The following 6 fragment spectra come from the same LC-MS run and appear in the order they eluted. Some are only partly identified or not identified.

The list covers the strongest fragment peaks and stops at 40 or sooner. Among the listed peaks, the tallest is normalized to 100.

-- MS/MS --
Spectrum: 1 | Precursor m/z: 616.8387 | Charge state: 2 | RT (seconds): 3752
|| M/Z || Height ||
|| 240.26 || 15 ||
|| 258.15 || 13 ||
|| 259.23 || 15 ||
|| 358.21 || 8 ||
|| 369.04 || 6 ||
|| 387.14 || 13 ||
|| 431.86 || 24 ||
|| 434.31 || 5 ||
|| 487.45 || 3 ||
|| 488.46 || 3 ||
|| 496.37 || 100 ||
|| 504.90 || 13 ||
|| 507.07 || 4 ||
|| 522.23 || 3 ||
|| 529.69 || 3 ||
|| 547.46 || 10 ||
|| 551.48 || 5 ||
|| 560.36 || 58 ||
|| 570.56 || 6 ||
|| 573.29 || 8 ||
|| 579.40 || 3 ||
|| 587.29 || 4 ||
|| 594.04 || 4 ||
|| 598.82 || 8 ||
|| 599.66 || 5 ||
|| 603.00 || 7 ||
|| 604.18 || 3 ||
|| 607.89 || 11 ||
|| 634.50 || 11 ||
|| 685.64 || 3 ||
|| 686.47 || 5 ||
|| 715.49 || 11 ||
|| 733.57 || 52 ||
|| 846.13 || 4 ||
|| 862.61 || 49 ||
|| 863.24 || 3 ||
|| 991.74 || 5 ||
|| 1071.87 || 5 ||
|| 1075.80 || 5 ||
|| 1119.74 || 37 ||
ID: unassigned

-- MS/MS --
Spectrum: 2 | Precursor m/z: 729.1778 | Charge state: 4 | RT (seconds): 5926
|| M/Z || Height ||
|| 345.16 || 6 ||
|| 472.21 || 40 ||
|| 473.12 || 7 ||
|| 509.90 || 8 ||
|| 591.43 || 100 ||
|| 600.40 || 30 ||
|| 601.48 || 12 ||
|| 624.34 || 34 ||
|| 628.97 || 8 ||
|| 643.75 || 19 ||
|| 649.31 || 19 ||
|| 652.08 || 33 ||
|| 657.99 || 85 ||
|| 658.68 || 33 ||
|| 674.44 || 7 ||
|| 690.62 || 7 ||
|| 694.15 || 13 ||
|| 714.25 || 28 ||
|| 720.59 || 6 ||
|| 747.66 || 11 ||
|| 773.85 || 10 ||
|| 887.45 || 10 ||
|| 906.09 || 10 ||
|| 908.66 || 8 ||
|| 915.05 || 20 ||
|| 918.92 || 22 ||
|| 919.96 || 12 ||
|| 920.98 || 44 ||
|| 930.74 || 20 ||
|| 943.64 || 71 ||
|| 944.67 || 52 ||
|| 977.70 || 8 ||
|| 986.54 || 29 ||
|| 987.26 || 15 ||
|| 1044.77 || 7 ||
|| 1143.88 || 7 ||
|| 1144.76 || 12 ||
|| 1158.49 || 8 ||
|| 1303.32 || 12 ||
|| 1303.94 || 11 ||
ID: [TMTpro]-K[TMTpro]K[TMTpro]EDIEDVTPVFPQLSR
Confidence in the match: 0.65
Next best: something unlisted, 0.35
Peak annotations: y8^2 (472.21), y5 (600.40), y5 M+1 (601.48), b8^3 (624.34), b9^3 (657.99), y16-H2O^3 (720.59), y6 (747.66), y8 (943.64), y8 M+1 (944.67), b9^2 (986.54), y9 (1044.77), y10 (1143.88)

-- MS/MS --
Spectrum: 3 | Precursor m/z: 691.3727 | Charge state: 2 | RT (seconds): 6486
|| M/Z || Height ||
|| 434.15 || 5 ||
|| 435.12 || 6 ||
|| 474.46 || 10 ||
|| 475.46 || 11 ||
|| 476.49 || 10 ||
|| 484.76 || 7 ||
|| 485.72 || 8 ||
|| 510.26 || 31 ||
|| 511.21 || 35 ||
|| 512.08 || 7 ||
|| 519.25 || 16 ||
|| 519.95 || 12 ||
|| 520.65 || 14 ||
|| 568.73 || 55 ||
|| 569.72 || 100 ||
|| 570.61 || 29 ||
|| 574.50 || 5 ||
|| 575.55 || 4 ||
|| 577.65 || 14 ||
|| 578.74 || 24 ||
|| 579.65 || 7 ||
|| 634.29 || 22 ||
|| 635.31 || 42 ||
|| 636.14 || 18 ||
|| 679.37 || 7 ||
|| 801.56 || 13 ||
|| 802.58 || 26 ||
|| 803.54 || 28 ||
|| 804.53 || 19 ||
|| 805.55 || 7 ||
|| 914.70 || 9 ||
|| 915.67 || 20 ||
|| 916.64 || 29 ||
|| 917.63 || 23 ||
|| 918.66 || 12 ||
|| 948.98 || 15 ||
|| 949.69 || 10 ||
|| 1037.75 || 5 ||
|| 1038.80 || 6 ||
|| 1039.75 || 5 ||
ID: unidentified

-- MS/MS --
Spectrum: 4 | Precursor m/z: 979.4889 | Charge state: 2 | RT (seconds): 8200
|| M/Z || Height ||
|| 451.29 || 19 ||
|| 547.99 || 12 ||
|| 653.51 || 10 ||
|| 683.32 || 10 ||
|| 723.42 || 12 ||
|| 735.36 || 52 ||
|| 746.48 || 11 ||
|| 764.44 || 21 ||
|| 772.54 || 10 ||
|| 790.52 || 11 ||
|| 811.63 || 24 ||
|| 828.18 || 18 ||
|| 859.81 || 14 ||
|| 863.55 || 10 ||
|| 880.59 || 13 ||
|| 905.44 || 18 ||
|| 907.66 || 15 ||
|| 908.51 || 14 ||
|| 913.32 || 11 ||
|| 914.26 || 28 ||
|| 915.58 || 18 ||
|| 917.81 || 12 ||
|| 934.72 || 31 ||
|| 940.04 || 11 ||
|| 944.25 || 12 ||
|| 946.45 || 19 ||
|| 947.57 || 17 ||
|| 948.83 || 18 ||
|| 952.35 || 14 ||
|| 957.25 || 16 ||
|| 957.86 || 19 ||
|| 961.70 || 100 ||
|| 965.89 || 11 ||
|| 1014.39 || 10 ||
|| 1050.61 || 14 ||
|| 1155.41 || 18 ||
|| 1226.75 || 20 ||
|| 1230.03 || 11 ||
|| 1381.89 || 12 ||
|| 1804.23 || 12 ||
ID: no confident match

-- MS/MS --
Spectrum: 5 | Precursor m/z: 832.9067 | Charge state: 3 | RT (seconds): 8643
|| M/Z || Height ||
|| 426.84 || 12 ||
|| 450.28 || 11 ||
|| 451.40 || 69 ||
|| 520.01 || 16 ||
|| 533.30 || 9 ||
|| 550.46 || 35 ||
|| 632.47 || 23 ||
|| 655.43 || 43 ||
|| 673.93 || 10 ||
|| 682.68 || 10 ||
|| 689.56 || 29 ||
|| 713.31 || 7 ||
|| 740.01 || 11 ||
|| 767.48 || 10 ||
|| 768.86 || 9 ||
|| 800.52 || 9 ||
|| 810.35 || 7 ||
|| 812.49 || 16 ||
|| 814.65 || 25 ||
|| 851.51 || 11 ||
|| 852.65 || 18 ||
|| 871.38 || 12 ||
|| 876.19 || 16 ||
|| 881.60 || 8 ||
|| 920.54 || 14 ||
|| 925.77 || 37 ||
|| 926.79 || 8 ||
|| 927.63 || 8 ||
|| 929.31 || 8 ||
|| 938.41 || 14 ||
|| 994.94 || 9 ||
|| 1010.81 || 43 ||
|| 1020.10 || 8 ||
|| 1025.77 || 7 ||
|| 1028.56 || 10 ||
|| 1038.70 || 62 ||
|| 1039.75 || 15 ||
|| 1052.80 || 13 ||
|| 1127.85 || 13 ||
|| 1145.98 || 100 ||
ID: unknown

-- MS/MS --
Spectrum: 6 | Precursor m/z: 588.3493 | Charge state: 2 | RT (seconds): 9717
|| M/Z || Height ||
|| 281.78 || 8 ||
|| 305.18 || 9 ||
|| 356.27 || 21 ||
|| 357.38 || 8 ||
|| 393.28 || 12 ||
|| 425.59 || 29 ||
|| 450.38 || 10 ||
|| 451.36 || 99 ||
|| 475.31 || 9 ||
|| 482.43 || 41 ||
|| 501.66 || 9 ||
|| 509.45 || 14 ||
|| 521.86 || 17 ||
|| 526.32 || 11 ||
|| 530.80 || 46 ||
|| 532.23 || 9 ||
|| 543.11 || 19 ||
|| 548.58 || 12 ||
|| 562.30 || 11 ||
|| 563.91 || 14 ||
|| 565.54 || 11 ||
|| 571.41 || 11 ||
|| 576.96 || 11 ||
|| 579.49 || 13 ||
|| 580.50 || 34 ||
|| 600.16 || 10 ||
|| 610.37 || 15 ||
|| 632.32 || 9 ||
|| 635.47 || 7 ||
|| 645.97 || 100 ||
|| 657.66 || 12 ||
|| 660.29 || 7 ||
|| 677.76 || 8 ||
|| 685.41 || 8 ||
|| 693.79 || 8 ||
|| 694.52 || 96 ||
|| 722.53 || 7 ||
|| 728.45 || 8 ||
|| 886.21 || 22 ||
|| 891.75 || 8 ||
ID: no peptide assigned

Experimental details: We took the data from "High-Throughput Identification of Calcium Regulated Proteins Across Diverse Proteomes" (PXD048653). Sample organism: Homo sapiens. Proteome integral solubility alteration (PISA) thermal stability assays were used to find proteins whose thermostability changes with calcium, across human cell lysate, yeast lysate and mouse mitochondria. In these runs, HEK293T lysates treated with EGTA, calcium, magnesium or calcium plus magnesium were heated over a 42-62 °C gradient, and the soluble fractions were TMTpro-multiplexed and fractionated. HEK293T lysate mixed with EGTA, CaCl2, MgCl2 or both, heated 42-62 °C, soluble fraction collected; reduced, alkylated, SP3 cleanup, LysC/trypsin digestion, TMTpro labelling, fractionation; Orbitrap Eclipse LC-MS/MS. Recorded for this sample: strain: HEK293T; material: cell lysate, soluble fraction after heating; treatment: thermal gradient 42-62 °C (PISA). Proteolysis: trypsin. Fragment spectra were generated by CID and measured on Orbitrap Eclipse. Fragment masses are of low resolution, good to about 0.5 m/z.